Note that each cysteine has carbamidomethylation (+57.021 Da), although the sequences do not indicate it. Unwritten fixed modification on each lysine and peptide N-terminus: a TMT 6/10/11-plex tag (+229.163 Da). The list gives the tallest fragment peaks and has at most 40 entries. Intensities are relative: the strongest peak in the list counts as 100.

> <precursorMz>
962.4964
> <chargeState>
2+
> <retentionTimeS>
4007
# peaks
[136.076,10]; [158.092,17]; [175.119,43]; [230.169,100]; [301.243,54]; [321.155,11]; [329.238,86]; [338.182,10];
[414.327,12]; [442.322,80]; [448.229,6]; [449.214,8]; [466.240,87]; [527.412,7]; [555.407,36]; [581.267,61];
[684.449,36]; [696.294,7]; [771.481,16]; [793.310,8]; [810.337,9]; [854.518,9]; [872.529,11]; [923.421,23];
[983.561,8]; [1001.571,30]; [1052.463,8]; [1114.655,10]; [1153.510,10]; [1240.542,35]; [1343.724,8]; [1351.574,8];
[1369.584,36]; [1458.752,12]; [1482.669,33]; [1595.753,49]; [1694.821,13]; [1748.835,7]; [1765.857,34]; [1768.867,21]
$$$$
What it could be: {"VLIESTELNDDQYR": 0.99}
Calculated mass: 1922.9788 Da
Error: -0.3 ppm
Share of listed intensity explained: 93%
Backbone bonds with an ion: 13 of 13
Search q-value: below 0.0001
Source protein: Isoform 11c of Myosin heavy chain, muscle (Mhc, P05661-11)
Measured neutral mass: 1922.978 Da
Order not shown by the fragments: none
Assigned peaks: immonium Y at 136.076 | y1-NH3 at 158.092 | y1 at 175.119 | tag ion at 230.169 | a1 at 301.243 | y2-NH3 at 321.155 | b1 at 329.238 | y2 at 338.182 | a2 at 414.327 | b2 at 442.322 | y3-H2O at 448.229 | y3-NH3 at 449.214 | y3 at 466.240 | a3 at 527.412 | b3 at 555.407 | y4 at 581.267 | b4 at 684.449 | y5 at 696.294 | b5 at 771.481 | y6-NH3 at 793.310 | y6 at 810.337 | b6-H2O at 854.518 | b6 at 872.529 | y7 at 923.421 | b7-H2O at 983.561 | b7 at 1001.571 | y8 at 1052.463 | b8 at 1114.655 | y9 at 1153.510 | y10 at 1240.542 | b10 at 1343.724 | y11-H2O at 1351.574 | y11 at 1369.584 | b11 at 1458.752 | y12 at 1482.669 | y13 at 1595.753

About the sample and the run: The analysed material came from Drosophila melanogaster. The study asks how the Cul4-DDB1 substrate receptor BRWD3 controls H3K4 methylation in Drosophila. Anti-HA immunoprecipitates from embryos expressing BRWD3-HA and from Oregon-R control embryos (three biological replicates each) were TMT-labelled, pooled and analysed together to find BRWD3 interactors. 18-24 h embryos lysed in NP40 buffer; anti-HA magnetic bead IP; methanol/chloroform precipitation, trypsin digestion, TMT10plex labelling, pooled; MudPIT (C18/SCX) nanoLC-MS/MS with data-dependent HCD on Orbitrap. Proteins were digested with trypsin. Instrument: Orbitrap Fusion (fragmentation by HCD).